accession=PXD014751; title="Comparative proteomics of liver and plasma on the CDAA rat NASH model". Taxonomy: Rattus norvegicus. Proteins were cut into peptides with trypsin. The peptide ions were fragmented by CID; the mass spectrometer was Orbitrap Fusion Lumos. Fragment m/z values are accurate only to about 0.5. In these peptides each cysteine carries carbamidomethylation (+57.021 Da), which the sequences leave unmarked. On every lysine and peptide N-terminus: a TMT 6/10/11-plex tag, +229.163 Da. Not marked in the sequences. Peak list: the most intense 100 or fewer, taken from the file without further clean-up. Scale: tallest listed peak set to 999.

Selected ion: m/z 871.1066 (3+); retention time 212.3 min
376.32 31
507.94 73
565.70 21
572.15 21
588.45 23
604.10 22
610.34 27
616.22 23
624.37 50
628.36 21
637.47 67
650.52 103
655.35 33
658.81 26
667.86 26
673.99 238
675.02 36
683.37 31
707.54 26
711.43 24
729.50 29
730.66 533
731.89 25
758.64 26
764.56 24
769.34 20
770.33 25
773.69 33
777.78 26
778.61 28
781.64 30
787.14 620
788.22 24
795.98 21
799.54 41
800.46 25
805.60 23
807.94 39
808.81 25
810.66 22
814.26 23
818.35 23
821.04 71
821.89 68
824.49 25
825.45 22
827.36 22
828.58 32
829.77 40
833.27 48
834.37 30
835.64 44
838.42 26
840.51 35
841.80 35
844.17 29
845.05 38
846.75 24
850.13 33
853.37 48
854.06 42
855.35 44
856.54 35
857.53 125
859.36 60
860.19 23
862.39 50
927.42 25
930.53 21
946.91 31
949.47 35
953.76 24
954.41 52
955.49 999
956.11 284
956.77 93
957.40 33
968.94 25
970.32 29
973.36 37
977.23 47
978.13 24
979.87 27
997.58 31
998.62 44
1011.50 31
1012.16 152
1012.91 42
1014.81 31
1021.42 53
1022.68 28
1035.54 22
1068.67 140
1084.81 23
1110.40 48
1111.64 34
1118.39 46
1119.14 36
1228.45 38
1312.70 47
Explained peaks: 376.32 y1+, 628.36 y3+, 650.52 y9++, 655.35 b3+, 828.58 y5+, 1312.70 b9+
Best match: YFDQVDISN[+0.9840]GLDWSLDHK
Estimated probability: 65%